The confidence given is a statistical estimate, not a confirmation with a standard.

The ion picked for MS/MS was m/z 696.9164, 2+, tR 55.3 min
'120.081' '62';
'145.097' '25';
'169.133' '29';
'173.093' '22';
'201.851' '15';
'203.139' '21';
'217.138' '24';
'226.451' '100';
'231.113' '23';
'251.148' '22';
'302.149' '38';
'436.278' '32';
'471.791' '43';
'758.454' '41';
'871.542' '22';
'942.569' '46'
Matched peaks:
imm. F: 120.08
internal TA-CO: 145.10
internal TA: 173.09
y2: 203.14
b2: 251.15
b8++: 436.28
b9++: 471.79
b7: 758.45
b8: 871.54
b9: 942.57
Potential peptides:
1. LHTPLPVLAFTAL: fairly confident
Modified residues: none
Molecular formula: C68H109N15O16
Theoretical neutral mass: 1391.8177 Da
Error: +0.4 ppm
Share of listed intensity explained: 59%
Bonds covered: 5 of 12
Precursor neutral mass: 1391.818 Da
Peptide ends: one end was not made by the enzyme
Order not shown by the fragments: L1-H2, T3-V7, F10-T11, A12-L13

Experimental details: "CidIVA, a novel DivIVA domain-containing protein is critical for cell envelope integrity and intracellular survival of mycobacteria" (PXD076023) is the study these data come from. Conditions of this sample: organism: Mycobacterium smegmatis; material: cell lysate immunoprecipitate; treatment: anti-FLAG pull-down; time: 12 h growth. The protease here was trypsin. Which instrument and fragmentation? orbitrap and HCD.